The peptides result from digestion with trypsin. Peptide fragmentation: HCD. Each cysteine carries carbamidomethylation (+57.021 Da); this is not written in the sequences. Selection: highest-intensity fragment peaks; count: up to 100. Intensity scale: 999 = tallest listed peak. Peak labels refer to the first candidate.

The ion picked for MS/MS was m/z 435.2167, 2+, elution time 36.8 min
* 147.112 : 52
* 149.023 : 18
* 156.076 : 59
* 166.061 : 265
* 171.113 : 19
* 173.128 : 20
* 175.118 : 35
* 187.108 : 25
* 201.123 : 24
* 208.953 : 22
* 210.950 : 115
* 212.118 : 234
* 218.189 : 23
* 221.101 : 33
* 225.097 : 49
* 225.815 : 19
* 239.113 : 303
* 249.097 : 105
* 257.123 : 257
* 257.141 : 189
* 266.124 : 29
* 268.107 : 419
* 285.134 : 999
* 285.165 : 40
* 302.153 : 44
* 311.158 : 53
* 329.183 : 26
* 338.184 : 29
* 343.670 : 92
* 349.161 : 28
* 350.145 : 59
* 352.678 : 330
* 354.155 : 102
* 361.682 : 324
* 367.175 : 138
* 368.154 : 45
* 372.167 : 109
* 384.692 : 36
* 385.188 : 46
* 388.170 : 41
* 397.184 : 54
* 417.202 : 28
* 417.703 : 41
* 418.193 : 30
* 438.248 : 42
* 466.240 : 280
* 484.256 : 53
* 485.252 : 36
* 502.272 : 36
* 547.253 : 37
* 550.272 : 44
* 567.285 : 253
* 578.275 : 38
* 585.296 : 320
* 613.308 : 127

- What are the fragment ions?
  - 173.128: internal SL-CO
- 201.123: internal SL
- 225.097: internal HS
- 239.113: y2-H2O
- 257.123: y2
- 257.141: a2
- 266.124: internal QH
- 285.134: b2
- 329.183: internal SLQ
- 338.184: internal HSL
- 352.678: y6-H2O 2+
- 354.155: b3-H2O
- 361.682: y6 2+
- 367.175: y3-H2O
- 368.154: y3-NH3
- 372.167: b3
- 385.188: y3
- 466.240: internal HSLQ
- 485.252: b4
- 567.285: y5-H2O
- 585.296: y5
- 613.308: b5

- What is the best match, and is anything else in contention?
  FHSLQHT
Probability: 0.99

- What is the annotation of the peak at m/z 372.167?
  Ion: b3. m/z: 372.167. Corresponds to the first 3 residues (FHS), charge 1+.

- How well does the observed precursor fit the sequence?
  A theoretical m/z of 435.2169 puts the error at -0.3 ppm.

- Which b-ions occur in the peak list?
  b2, b3, b4 and b5.